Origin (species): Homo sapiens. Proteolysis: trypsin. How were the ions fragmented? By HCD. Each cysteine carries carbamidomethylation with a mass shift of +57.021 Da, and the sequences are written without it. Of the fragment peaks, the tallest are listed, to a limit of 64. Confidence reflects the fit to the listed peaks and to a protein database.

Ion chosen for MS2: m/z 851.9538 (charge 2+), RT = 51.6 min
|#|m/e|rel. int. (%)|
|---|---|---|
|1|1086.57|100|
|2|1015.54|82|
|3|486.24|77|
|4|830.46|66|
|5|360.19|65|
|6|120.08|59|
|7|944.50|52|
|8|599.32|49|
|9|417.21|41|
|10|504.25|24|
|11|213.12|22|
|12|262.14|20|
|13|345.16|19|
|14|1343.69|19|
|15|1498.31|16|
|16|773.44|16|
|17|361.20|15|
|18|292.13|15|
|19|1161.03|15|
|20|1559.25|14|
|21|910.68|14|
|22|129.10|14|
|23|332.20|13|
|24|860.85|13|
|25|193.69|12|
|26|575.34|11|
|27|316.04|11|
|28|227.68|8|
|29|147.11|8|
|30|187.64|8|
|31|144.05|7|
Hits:
1) (ac)-VAFGSLAANGPTTLVDK (very strong, 99%)
PTMs: acetylation on the N-terminus
Mass error: -0.4 ppm
Matched intensity: 83%
Protein match: Nuclear pore complex protein Nup50 (NUP50, Q9UKX7)
Location: 111-127
Residues whose order the peaks leave open: V1-A2, P11-T12, T13-L14
Peak assignments: 120.08 [F immonium], 129.10 [y1-H2O], 147.11 [y1], 213.12 [b2], 262.14 [y2], 292.13 [int. FGS], 332.20 [a3], 360.19 [b3], 361.20 [y3], 417.21 [b4], 486.24 [b5-H2O], 504.25 [b5], 575.34 [y5], 599.32 [b6-H2O], 773.44 [y7], 830.46 [y8], 944.50 [y9], 1015.54 [y10], 1086.57 [y11]